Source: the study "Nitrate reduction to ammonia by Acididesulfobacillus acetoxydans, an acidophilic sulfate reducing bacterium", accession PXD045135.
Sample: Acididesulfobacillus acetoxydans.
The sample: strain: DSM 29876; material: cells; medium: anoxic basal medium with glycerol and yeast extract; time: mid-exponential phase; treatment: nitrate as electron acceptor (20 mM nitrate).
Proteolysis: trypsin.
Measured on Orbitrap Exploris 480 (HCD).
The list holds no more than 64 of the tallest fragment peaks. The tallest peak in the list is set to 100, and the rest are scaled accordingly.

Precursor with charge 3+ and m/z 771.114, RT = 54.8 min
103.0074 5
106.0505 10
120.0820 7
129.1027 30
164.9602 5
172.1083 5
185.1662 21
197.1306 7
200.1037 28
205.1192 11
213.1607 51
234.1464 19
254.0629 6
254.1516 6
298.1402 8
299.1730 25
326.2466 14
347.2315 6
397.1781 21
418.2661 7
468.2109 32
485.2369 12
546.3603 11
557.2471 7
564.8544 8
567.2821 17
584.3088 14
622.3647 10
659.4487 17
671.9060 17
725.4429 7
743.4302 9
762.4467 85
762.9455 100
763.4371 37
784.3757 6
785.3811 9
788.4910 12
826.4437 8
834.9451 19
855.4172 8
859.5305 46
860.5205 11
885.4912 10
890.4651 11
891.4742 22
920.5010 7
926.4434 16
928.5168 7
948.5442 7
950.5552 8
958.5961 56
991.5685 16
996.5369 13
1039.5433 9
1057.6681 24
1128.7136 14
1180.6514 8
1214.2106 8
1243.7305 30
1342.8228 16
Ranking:
- VIIPAEMQNIAAISATLKEIVS - 90%
Bonds covered: 7 of 21
Source protein: Protein QmcA (DEACI_0922, A0A8S0X3P3)
Neutral mass: 2310.320 Da
Residues the ladder does not order: V1-I2, P4-N9, I10-A11, A12-S14, A15-I20
Assigned peaks: y1 +S 106.0505, y2 +V 205.1192, y8 860.5205, b2 +VI 213.1607, b3 +I 326.2466, b9 996.5369, b11 +IA 1180.6514, a2 185.1662